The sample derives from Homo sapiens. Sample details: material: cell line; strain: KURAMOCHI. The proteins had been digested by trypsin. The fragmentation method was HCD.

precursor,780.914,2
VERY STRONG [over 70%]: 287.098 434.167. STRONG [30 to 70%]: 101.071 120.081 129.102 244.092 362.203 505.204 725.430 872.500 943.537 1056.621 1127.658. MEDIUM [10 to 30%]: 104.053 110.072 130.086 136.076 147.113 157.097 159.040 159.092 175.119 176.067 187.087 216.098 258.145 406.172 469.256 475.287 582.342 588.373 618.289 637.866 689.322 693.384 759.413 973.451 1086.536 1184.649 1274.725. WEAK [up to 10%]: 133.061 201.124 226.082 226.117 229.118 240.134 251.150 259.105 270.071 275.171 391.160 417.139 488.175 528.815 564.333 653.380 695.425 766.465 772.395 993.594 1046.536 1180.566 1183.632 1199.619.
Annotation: 287.098 = b2 | 434.167 = b3 | 505.204 = b4 | 943.537 = y8 | 1056.621 = y9 | 362.203 = y3 | 1127.658 = y10 | 120.081 = imm. F | 872.500 = y7 | 725.430 = y6 | 129.102 = y1-H2O | 101.071 = imm. Q | 147.113 = y1 | 475.287 = y4 | 159.040 = b1 | 618.289 = b5 | 110.072 = imm. H | 588.373 = y5 | 1274.725 = y11 | 693.384 = y12-NH3 2+ | 130.086 = y1-NH3 | 469.256 = int(LAFH) | 406.172 = a3 | 258.145 = y2-NH3 | 637.866 = y11 2+ | 216.098 = int(SQ) | 1086.536 = b9 | 973.451 = b8 | 689.322 = b6 | 201.124 = int(IS) | 528.815 = y9 2+ | 564.333 = y10 2+ | 417.139 = b3-NH3 | 772.395 = parent-NH3 2+ | 270.071 = b2-NH3 | 1199.619 = b10 | 259.105 = a2 | 488.175 = b4-NH3 | 251.150 = int(HL) | 275.171 = y2
Proposed sequence: (+43.01)-DQFALAFHLISQK, probability 0.99
Mods: carbamylation on the N-terminus; Chemical formula: C72H109N19O20; From protein: Epidermal growth factor receptor substrate 15 (EPS15, P42566); Position in protein: 280-292; Organism: Homo sapiens; Precursor neutral mass: 1559.813 Da